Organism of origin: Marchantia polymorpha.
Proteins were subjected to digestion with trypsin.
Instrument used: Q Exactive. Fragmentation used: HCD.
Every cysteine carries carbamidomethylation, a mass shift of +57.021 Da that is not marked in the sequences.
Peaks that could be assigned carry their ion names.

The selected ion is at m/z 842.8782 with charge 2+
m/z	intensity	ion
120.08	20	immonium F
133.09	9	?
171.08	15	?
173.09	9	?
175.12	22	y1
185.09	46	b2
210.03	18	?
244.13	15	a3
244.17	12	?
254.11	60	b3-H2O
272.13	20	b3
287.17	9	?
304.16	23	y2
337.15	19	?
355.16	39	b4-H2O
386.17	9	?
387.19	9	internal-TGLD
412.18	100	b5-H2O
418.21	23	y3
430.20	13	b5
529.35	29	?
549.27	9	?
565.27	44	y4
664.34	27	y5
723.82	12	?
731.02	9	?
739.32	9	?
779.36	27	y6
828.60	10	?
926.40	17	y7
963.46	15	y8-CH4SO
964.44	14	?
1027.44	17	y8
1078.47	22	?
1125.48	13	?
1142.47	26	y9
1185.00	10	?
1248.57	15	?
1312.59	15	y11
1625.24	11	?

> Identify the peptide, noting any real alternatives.
[Acetyl]-AASTGLDTM[Oxidation]DVFNER
Assignment confidence: 99%

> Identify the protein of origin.
ABC transporter domain-containing protein (Mp_4g06670, A0AAF6B743), residues 2 to 16; number of other genes with the same peptide: 1.